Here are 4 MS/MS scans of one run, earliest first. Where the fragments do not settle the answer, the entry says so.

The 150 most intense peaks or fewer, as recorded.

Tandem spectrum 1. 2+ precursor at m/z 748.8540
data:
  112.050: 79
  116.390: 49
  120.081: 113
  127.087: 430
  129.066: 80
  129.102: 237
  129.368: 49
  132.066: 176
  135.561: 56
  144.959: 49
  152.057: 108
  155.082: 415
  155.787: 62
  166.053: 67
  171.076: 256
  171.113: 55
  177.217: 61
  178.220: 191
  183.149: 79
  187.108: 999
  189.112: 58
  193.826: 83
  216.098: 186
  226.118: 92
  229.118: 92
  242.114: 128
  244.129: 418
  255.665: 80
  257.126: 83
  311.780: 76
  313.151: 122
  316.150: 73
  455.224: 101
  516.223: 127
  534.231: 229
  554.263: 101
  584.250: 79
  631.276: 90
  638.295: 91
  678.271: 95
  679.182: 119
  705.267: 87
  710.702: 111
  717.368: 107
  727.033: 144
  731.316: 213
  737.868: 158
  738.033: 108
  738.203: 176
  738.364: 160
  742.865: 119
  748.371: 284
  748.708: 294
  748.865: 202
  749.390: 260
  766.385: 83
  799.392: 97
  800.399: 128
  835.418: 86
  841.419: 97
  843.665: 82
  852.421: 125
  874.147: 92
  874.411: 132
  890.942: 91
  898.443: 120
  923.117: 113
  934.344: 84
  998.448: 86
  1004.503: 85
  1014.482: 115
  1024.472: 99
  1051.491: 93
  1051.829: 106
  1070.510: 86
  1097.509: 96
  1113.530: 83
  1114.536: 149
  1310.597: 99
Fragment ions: none made
First choice: no confident match

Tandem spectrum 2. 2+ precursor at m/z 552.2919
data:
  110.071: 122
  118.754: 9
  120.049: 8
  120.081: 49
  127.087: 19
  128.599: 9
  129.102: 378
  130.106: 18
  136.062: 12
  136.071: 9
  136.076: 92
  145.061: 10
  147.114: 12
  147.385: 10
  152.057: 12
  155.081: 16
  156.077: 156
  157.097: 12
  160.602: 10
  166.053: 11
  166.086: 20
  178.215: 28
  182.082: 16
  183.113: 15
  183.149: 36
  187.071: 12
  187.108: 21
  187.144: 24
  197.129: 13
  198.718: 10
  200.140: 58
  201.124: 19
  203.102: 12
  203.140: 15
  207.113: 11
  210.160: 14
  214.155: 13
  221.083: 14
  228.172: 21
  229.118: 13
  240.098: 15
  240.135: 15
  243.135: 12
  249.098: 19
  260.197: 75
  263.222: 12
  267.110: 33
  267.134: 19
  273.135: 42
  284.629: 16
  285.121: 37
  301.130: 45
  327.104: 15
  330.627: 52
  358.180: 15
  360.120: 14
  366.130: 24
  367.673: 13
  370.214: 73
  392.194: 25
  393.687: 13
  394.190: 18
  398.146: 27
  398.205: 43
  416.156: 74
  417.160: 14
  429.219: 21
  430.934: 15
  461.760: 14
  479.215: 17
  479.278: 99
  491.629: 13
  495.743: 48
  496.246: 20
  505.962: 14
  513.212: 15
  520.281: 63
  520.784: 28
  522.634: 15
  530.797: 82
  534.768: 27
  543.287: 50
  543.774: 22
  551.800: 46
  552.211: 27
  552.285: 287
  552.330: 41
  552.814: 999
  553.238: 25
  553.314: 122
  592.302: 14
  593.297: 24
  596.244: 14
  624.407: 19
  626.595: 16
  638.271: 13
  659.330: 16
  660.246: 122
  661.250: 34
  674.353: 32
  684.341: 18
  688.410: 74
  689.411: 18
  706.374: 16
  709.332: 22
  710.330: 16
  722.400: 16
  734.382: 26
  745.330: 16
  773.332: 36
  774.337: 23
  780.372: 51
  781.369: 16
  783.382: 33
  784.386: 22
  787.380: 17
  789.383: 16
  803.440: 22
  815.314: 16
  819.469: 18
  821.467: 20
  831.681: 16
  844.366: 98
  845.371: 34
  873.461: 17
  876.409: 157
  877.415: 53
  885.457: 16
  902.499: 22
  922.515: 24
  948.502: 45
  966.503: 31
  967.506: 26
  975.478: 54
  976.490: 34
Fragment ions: none made
First choice: no peptide assigned
Several fragments fit a peptide of similar m/z: HYDPM(+15.99)IAKL, 2+, precursor 552.28. Ions: y2 260.197, b2 301.130, b3 416.156, b4 513.212, b5 660.246, y6 688.410, b6 773.332, b7 844.366, y8 966.503

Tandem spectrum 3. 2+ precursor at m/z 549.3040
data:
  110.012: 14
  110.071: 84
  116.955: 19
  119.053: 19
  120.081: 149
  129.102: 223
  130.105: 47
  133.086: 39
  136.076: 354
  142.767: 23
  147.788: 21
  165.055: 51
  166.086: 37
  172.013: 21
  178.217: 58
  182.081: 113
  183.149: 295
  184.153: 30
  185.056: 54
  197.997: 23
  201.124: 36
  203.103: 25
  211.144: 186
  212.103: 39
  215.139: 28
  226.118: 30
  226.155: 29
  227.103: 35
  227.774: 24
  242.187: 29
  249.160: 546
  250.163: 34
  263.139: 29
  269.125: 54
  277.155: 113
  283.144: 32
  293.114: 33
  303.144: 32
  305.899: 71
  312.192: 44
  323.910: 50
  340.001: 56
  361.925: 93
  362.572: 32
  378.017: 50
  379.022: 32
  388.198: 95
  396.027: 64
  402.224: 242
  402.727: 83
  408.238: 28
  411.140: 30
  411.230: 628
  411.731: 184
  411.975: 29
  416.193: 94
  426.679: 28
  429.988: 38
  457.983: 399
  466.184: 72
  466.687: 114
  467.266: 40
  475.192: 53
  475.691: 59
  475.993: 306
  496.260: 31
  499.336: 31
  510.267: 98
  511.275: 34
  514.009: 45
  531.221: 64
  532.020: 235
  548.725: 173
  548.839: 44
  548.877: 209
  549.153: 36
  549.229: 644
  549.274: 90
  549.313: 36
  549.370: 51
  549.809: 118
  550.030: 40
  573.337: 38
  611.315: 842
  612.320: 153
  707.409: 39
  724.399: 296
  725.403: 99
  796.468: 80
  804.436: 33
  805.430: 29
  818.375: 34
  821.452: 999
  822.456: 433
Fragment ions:
182.081	y1 +Y
510.267	y4 +TAR
611.315	y5 +T
724.399	y6 +L
821.452	y7 +P
411.230	y7++
277.155	b2 +YL
402.224	y7-H2O++
249.160	a2
183.149	LP-CO internal
203.103	TT internal
211.144	LP internal
215.139	LT internal
312.192	PLT internal
136.076	immonium Y
184.153	LP-CO internal isotope
250.163	a2 isotope
402.727	y7-H2O++ isotope
411.731	y7++ isotope
511.275	y4 isotope
612.320	y5 isotope
725.403	y6 isotope
822.456	y7 isotope
First choice: YLPLTTARY
Confidence in the match: strong
Error: +1.6 ppm | Protein's organism: Homo sapiens

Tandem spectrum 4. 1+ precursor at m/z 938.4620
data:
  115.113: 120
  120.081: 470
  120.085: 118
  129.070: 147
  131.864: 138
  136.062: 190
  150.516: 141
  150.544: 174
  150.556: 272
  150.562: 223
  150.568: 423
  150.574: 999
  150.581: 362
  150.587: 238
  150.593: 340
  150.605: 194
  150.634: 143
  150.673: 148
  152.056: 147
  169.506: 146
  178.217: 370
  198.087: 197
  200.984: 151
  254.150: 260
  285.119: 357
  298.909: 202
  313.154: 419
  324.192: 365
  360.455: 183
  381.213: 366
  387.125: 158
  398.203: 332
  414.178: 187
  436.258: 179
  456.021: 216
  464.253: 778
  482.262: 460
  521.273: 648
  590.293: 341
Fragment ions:
313.154	y2 +FF
324.192	b3 +(-17.03)-QVI
381.213	b4 +G
482.262	b5 +T
464.253	b5-H2O
521.273	b6-H2O
120.081	immonium F
First choice: (-17.03)-QVIGTGSFF
Confidence in the match: strong
Error: +0.2 ppm | Protein's organism: Homo sapiens

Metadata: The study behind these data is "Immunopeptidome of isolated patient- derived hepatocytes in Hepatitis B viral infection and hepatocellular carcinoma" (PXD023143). The biological material was derived from Homo sapiens. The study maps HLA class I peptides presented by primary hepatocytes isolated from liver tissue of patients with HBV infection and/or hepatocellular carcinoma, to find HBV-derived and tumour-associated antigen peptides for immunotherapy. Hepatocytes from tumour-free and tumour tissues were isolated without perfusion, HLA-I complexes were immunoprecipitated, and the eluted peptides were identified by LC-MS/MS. The peptides were not produced by a protease digestion step. The mass spectrometer used was Orbitrap Fusion Lumos, with HCD as the fragmentation method.